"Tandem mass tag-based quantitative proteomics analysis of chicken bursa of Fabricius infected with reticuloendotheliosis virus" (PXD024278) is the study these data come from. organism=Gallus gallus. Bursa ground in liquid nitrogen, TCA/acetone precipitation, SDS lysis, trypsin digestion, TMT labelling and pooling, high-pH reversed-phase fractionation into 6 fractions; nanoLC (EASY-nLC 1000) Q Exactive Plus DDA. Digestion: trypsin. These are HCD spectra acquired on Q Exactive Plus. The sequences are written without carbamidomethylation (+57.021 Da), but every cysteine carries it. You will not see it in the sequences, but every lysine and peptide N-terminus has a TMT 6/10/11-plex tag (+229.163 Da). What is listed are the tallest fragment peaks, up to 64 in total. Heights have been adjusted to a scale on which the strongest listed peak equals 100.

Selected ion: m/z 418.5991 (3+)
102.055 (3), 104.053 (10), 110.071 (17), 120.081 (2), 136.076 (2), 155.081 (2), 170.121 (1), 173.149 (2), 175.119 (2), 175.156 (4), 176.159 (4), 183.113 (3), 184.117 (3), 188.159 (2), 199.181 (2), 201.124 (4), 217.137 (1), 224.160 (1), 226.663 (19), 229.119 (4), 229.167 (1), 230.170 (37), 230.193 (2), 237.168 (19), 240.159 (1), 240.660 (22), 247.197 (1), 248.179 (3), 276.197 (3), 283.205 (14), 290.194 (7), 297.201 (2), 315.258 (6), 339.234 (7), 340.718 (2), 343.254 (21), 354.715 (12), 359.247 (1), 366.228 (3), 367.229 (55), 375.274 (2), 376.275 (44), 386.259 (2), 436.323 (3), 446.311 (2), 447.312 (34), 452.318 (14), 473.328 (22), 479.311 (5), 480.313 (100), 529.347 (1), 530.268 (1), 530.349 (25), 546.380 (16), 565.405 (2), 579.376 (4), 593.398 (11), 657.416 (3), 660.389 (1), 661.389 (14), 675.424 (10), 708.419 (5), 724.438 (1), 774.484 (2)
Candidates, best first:
  HLIMGPK (0.99)
Chemical formula: C52[13C]8H102N12[15N]2O12S
Calculated monoisotopic mass: 1252.7731 Da
Error: +1.9 ppm
Taxon: Gallus gallus
Precursor neutral mass: 1252.775 Da
Residues the ladder does not order: none
Assigned peaks: y1 (376.275) | y2 (473.328) | y2++ (237.168) | y3 (530.349) | y4 (661.389) | b1 (367.229) | b1++ (184.117) | b2 (480.313) | b2++ (240.660) | b3 (593.398) | b3++ (297.201) | b4 (724.438) | y1-NH3 (359.247) | a1 (339.234) | a2 (452.318) | a3 (565.405) | internal-GP (155.081) | M immonium (104.053) | H immonium (110.071) | tag ion (230.170)